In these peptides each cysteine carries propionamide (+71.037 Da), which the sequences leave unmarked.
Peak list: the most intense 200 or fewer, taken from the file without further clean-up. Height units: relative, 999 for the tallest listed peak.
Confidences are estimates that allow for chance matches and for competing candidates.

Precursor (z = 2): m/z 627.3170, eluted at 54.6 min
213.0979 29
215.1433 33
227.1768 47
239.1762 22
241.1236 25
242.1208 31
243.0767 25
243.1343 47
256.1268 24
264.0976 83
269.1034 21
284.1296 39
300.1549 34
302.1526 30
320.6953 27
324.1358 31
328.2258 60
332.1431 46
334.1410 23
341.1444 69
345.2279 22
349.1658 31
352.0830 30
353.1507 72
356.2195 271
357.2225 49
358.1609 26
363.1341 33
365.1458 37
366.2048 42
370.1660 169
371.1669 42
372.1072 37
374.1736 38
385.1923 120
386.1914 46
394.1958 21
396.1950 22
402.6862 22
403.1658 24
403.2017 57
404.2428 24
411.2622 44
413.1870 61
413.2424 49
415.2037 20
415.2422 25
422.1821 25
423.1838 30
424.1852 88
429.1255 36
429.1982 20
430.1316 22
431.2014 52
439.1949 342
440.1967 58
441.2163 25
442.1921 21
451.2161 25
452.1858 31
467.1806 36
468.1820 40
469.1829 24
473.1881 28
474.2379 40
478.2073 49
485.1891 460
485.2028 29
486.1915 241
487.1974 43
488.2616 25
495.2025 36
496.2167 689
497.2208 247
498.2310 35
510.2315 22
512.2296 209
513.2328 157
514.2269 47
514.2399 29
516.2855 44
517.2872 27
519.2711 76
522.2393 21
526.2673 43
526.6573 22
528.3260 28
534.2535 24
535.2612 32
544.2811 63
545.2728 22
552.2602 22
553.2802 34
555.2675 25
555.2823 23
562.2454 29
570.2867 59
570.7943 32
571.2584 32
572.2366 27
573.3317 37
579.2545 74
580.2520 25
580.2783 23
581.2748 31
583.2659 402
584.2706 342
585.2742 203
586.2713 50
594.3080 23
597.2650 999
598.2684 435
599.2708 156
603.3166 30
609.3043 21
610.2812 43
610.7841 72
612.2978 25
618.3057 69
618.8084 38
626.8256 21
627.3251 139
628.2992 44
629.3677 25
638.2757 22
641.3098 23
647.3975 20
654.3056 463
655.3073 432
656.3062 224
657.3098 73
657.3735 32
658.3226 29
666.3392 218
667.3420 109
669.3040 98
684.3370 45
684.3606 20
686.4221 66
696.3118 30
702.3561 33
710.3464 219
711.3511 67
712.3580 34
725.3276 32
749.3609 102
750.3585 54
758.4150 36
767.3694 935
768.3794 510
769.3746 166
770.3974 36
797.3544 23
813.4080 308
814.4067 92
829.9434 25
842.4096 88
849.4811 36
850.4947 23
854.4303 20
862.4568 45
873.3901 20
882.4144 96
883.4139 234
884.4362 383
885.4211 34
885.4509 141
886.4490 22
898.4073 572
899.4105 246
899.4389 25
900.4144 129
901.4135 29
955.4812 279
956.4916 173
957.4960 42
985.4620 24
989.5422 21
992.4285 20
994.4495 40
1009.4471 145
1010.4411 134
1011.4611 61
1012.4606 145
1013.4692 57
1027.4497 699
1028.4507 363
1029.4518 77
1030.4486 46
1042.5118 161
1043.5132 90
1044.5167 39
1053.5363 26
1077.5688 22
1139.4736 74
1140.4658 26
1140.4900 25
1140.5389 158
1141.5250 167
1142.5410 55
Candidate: NPSAAFFCVAR (99%)
PTMs: only the fixed ones
Source protein: Gamma-glutamylcyclotransferase (GGCT, O75223)
Organism: Homo sapiens
Precursor neutral mass: 1252.619 Da
Stretches of unproven order: V9-R11
Marked peaks: y7 884.4362, y6 813.4080, y8 955.4812, y5 666.3392, y8 isotope 956.4916, y9 1042.5118, y5 isotope 667.3420, y6 isotope 814.4067, y9 isotope 1043.5132, b5-NH3 424.1852, y4 519.2711, precursor-H2O++ 618.3057, y10++ 570.2867, y8 2nd isotope 957.4960, y9 2nd isotope 1044.5167, precursor-H2O++ isotope 618.8084, y3 345.2279

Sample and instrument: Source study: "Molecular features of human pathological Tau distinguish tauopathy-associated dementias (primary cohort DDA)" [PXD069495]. The sample originates from Homo sapiens. Sample details: material: cerebral cortex; clinical group: Alzheimer disease; extract: sarkosyl-insoluble fraction. enzyme=trypsin. The instrument used was timsTOF Pro.